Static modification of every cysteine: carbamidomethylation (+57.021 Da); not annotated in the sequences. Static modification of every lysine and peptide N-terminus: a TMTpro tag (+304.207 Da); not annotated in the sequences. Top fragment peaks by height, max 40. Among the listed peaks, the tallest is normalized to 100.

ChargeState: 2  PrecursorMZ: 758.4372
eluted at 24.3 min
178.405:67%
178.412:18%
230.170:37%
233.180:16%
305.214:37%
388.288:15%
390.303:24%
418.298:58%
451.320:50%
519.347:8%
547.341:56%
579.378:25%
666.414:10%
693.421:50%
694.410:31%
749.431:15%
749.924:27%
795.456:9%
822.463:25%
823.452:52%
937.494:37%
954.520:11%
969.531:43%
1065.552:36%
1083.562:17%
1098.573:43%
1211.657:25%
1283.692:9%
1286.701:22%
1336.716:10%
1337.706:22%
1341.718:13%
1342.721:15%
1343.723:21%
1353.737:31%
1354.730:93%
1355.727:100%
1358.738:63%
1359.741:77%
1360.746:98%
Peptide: LEFENQK
Confidence in the match: 0.99
Mods: only the fixed ones
Chemical formula: C56[13C]14H112N12[15N]4O20
Theoretical neutral mass: 1514.8590 Da
Error: +0.6 ppm
Matched intensity: 45%
Cleavages seen: 6 of 6
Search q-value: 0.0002
Species: Homo sapiens
Precursor neutral mass: 1514.860 Da
Annotated peaks: 305.21 -> whole tag, 390.30 -> a1, 418.30 -> b1, 451.32 -> y1, 519.35 -> a2, 547.34 -> b2, 579.38 -> y2, 666.41 -> a3, 693.42 -> y3, 694.41 -> b3, 749.43 -> precursor-H2O^2+, 749.92 -> precursor-NH3^2+, 795.46 -> a4, 822.46 -> y4, 823.45 -> b4, 937.49 -> b5, 969.53 -> y5, 1065.55 -> b6, 1098.57 -> y6

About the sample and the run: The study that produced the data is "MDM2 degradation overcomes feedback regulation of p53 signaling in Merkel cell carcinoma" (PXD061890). The origin of the sample is Homo sapiens. The proteins had been digested by trypsin. Instrument and fragmentation method: Orbitrap Fusion Lumos, HCD.